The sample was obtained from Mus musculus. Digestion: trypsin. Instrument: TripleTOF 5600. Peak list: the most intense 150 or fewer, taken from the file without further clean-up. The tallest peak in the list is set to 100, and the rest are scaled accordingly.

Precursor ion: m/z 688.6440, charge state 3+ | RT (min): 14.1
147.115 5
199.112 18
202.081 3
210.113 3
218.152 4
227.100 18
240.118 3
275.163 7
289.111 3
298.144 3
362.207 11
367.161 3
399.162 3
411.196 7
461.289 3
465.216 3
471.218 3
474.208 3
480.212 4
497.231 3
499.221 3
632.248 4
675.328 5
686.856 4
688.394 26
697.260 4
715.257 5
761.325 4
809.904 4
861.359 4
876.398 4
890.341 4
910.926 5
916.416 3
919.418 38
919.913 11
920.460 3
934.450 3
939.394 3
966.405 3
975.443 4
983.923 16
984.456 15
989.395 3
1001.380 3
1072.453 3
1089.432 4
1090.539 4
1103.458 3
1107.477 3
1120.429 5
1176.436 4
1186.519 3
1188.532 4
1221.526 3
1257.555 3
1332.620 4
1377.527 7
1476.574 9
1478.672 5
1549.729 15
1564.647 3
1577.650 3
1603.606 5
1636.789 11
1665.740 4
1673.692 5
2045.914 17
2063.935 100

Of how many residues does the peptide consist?
20 amino acid residues.

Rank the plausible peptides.
PESNSAEGSDRSEEQVSGAK
Probability: 99%

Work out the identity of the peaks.
m/z 147.115: y1
m/z 218.152: y2
m/z 362.207: y4
m/z 934.450: y9
m/z 1090.539: y10
m/z 675.328: y13(2+)
m/z 1478.672: y14
m/z 1549.729: y15
m/z 919.418: y18(2+)
m/z 983.923: y19(2+)
m/z 227.100: b2
m/z 1188.532: y11-17
m/z 1332.620: y13-17
m/z 975.443: y19-17(2+)
m/z 199.112: a2
m/z 2063.935: prec
m/z 919.913: y18(2+) iso1